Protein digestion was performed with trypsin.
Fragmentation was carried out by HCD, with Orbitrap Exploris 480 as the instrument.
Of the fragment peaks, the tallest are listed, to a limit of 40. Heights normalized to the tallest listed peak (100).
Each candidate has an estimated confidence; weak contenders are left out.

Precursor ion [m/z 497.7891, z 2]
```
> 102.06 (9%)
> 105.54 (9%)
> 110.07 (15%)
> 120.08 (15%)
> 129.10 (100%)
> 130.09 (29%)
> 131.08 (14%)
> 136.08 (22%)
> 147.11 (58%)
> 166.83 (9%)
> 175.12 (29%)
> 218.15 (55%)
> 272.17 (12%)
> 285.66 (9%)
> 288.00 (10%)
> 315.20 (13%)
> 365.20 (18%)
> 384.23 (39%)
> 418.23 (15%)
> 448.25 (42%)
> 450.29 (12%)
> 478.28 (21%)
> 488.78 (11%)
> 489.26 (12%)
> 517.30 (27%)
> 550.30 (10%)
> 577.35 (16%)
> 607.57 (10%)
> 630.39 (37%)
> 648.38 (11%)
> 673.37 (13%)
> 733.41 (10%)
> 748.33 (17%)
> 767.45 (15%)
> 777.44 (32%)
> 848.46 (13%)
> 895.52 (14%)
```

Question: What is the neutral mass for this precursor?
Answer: The expression (m/z − 1.00728) × 2 evaluates to 993.564 Da.

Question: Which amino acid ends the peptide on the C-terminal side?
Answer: Lysine, i.e. K.

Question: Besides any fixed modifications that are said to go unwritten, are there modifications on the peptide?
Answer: Nope.

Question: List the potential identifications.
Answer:
#1 VGAHLVAEAK (99%)

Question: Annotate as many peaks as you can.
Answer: 102.06 [E immonium]; 110.07 [H immonium]; 129.10 [a2]; 130.09 [y1-NH3]; 147.11 [y1]; 218.15 [y2]; 365.20 [b4]; 384.23 [y7++]; 418.23 [y4]; 448.25 [y9++]; 450.29 [a5]; 478.28 [b5]; 488.78 [p-H2O++]; 517.30 [y5]; 577.35 [b6]; 630.39 [y6]; 648.38 [b7]; 767.45 [y7]; 777.44 [b8]; 848.46 [b9]; 895.52 [y9]